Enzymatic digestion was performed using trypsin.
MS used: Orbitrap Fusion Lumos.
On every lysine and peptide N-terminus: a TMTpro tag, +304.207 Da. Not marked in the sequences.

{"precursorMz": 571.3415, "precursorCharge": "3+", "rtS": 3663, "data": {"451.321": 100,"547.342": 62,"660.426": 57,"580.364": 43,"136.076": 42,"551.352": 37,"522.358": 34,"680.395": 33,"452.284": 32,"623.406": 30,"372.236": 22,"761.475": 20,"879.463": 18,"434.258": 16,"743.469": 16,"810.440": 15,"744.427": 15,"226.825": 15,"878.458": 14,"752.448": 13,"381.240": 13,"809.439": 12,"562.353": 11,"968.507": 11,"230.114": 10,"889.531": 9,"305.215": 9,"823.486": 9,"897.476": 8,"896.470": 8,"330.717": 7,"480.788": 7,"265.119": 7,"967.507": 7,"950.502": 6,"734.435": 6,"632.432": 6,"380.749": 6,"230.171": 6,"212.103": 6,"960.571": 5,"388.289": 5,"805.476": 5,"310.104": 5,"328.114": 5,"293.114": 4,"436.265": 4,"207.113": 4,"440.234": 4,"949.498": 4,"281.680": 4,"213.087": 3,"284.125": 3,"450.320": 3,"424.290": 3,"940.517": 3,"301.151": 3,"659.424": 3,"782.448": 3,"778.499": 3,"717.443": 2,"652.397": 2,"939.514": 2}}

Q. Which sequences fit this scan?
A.
* ELITQAETAK	high, 99%

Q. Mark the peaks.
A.
| m/z | ion |
|---|---|
| 212.103 | internal-TQ-H2O |
| 230.114 | internal-TQ |
| 301.151 | internal-TQA |
| 305.215 | cleaved tag |
| 434.258 | b1 |
| 451.321 | y1 |
| 522.358 | y2 |
| 547.342 | b2 |
| 623.406 | y3 |
| 632.432 | a3 |
| 660.426 | b3 |
| 734.435 | y4-H2O |
| 743.469 | b4-H2O |
| 752.448 | y4 |
| 761.475 | b4 |
| 805.476 | y5-H2O |
| 823.486 | y5 |
| 889.531 | b5 |
| 960.571 | b6 |
Looks chimeric with: FVEESAYEK, charge 3, m/z 570.65; its peaks: b2 551.352, y2 580.364, b3 680.395, b4 809.439, b5 896.470, b6 967.507